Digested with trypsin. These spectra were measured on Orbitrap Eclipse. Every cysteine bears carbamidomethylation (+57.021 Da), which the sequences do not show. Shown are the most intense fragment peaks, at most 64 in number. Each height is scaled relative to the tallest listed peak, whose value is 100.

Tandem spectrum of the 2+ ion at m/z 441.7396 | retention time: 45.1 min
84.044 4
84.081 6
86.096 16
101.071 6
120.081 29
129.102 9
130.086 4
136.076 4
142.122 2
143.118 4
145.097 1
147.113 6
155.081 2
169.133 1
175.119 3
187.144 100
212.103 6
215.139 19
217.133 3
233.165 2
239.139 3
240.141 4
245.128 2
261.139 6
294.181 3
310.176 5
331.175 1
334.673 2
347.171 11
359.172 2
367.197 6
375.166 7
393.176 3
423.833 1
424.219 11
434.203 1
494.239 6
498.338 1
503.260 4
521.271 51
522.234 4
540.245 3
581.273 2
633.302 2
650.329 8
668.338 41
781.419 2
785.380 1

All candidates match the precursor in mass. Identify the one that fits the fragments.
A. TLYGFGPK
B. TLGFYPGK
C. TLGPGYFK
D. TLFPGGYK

D, that is, TLFPGGYK.

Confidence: 99%
Labelled peaks:
| m/z | ion |
|---|---|
| 84.08 | imm(K-NH3) |
| 86.10 | imm(L/I) |
| 120.08 | imm(F) |
| 129.10 | y1-H2O |
| 130.09 | y1-NH3 |
| 136.08 | imm(Y) |
| 147.11 | y1 |
| 155.08 | internal PG |
| 187.14 | a2 |
| 212.10 | internal PGG |
| 215.14 | b2 |
| 217.13 | internal FP-CO |
| 245.13 | internal FP |
| 261.14 | y5^2+ |
| 310.18 | y2 |
| 334.67 | y6^2+ |
| 359.17 | internal FPGG |
| 367.20 | y3 |
| 375.17 | internal PGGY |
| 424.22 | y4 |
| 521.27 | y5 |
| 668.34 | y6 |
| 781.42 | y7 |